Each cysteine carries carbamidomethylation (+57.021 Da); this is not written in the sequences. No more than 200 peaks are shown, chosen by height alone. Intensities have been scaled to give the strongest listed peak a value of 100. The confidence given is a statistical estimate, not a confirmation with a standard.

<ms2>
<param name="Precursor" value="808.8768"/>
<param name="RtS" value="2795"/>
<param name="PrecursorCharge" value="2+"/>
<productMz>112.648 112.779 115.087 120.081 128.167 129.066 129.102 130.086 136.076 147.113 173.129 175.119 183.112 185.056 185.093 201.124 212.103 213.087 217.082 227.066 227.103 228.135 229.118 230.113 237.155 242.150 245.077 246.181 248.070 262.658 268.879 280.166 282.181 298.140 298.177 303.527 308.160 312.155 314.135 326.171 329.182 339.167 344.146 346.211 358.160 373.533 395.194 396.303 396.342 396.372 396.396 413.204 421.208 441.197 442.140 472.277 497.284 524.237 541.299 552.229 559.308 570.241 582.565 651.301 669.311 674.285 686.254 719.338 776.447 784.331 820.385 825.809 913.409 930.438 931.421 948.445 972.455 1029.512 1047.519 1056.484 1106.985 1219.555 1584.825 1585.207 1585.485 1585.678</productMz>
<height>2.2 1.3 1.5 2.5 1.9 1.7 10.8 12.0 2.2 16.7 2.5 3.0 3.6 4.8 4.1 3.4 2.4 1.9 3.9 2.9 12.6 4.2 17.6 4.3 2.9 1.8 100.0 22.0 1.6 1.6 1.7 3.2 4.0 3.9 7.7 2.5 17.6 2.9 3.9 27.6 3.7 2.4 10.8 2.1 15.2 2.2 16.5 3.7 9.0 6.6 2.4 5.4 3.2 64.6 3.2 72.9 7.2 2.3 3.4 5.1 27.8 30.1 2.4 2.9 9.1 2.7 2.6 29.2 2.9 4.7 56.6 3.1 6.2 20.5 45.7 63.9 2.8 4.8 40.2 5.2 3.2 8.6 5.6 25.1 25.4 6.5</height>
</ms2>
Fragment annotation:
- 245.08: int. DE
- 472.28: y4
- 441.20: b4
- 948.45: y8
- 820.39: y7
- 931.42: y8-NH3
- 1047.52: y9
- 570.24: b5
- 719.34: y6
- 559.31: y5
- 326.17: b3
- 246.18: y2
- 930.44: y8-H2O
- 229.12: int. ID
- 308.16: b3-H2O
- 147.11: y1
- 358.16: int. IDE
- 227.10: int. PE
- 130.09: y1-NH3
- 129.10: y1-H2O
- 344.15: int. DEV
- 669.31: b6
- 298.18: a3
- 413.20: a4
- 552.23: b5-H2O
- 1029.51: y9-H2O
- 230.11: int. QT
- 228.14: int. VQ
- 185.09: a2
- 217.08: int. DE-CO
- 314.14: int. SPE
- 329.18: int. VQT
- 201.12: int. ID-CO
- 541.30: y5-H2O
- 651.30: b6-H2O
- 227.07: int. DE-H2O
- 212.10: int. QT-H2O
- 213.09: b2
- 248.07: int. CS
Peptide: (-17.03)-QTIDEVQTCSPEVK [99%]
Mods: cyclisation to pyroglutamate on the N-terminus
Molecular formula: C67H109N17O27S
Calculated mass: 1615.7400 Da
Share of listed intensity explained: 78%
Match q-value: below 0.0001
Neutral mass: 1615.739 Da

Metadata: Sample: Schistosoma mansoni. The sample: material: esophageal fragment; time: adult, 45 days after mouse infection. The digesting enzyme was trypsin.